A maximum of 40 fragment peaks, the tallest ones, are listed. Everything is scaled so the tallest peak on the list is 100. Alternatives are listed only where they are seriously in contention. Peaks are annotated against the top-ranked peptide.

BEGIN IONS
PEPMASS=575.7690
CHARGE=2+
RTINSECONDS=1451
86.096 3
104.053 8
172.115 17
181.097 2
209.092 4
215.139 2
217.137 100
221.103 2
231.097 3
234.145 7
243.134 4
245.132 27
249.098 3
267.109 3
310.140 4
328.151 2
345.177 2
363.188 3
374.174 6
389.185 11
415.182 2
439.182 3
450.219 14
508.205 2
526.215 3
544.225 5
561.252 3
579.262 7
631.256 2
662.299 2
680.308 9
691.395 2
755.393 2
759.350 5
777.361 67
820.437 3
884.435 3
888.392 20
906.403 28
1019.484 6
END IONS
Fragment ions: 234.145: y2, 363.188: y3, 450.219: y4, 579.262: y5, 680.308: y6, 777.361: y7, 389.185: y7^2+, 906.403: y8, 1019.484: y9, 245.132: b2, 374.174: b3, 345.177: y3-18, 561.252: y5-18, 662.299: y6-18, 759.350: y7-18, 888.392: y8-18, 217.137: a2, 215.139: int. IE-28, 231.097: int. TE, 243.134: int. IE, 310.140: int. EPT-18, 328.151: int. EPT, 415.182: int. PTES, 544.225: int. PTESE, 631.256: int. PTESES, 86.096: imm. L/I, 104.053: imm. M
Potential peptides: {"MIEPTESESK": 0.99}
PTMs: none; Matched intensity: 87%; Bond coverage: 8 of 9; Measured neutral mass: 1149.523 Da; Specificity: one end was not made by the enzyme; Residues the ladder does not order: S9-K10

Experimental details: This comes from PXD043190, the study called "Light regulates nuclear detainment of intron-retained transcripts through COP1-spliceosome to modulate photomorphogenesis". The origin of the sample is Arabidopsis thaliana. Recorded for this sample: genotype: DCS1 overexpression (YFP tag); treatment: immunoprecipitation bait DCS1 (YFP tag). The digesting enzyme was trypsin. The spectra come from Orbitrap Fusion, and fragmentation was by HCD.